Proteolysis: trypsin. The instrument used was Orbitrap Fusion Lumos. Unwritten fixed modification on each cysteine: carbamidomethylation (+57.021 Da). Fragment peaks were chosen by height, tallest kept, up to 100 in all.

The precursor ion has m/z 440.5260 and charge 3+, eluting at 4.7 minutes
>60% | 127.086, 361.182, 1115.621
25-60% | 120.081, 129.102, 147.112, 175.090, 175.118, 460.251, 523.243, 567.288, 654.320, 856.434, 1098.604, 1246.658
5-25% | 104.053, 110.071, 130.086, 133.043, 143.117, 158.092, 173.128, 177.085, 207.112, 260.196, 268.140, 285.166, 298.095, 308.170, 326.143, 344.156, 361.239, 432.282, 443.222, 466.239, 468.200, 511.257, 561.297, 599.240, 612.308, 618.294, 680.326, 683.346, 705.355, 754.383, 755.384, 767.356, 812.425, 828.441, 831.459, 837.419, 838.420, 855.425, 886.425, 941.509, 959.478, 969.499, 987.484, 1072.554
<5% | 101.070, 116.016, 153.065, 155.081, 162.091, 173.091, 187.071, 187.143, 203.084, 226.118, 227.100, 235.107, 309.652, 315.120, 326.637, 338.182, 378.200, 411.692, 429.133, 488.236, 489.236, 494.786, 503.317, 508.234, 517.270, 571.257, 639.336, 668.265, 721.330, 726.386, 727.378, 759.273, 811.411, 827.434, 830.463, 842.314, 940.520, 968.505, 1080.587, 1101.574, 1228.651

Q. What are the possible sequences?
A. GLHCMCTVGER (99%)

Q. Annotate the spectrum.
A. 104.053 = imm M | 110.071 = imm H | 133.043 = imm C(cam) | 143.117 = a2 | 158.092 = y1-17 | 175.118 = y1 | 308.170 = b3 | 344.156 = y3-17 | 361.182 = y3 | 429.133 = int(HCM) | 443.222 = y4-17 | 460.251 = y4 | 468.200 = b4 | 561.297 = y5 | 599.240 = b5 | 721.330 = y6 | 759.273 = b6 | 842.314 = b7-18

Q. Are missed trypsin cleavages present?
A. The peptide contains none.

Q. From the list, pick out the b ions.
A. b3, b4, b5 and b6.

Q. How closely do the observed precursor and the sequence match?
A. We calculate m/z 440.5266, so the error is -1.4 ppm.